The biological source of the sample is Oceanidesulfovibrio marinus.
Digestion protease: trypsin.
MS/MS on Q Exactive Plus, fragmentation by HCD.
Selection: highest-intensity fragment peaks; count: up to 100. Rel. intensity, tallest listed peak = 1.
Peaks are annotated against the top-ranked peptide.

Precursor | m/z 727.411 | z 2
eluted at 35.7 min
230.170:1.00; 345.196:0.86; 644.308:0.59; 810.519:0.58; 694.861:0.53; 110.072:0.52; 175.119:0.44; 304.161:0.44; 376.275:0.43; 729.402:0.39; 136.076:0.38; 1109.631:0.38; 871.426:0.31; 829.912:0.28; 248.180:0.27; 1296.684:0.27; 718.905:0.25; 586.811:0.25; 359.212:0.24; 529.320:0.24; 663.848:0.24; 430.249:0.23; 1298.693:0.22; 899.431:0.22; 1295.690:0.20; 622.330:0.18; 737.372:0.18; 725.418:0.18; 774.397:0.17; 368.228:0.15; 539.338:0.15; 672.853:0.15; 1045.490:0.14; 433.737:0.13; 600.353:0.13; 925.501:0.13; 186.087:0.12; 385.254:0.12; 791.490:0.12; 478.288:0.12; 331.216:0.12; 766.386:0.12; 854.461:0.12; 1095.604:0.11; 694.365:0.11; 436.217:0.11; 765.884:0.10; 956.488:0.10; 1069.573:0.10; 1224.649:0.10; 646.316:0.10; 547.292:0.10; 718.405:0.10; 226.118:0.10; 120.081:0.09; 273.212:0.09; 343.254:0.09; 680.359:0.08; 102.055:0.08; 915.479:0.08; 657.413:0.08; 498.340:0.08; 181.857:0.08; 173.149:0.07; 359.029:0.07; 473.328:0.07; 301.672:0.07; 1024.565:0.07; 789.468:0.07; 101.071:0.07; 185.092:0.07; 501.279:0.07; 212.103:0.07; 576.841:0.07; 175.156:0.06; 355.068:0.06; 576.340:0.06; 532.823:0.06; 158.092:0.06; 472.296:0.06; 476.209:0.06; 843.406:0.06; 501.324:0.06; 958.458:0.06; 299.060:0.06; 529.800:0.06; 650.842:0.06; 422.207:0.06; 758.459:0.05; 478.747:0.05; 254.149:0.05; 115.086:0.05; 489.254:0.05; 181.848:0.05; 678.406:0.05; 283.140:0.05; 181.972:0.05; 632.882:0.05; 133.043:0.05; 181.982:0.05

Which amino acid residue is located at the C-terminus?
Lysine, K.

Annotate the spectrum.
  102.055 immonium E
  136.076 immonium Y
  230.170 whole tag
  331.216 a1
  359.212 b1
  376.275 y1
  430.249 b2
  501.324 a3
  529.320 b3
  539.338 y2
  600.353 b4
  718.405 precursor-H2O^2+
  718.905 precursor-NH3^2+
  725.418 y3
  729.402 b5
  854.461 y4
  915.479 b6
  925.501 y5
  1024.565 y6
  1095.604 y7

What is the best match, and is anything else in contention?
[TMT6plex]-EAVAEWYK[TMT6plex] [near certain, 99%]

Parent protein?
Aminotransferase (DQK91_06245, A0A6P1ZI72), residues 78 to 85.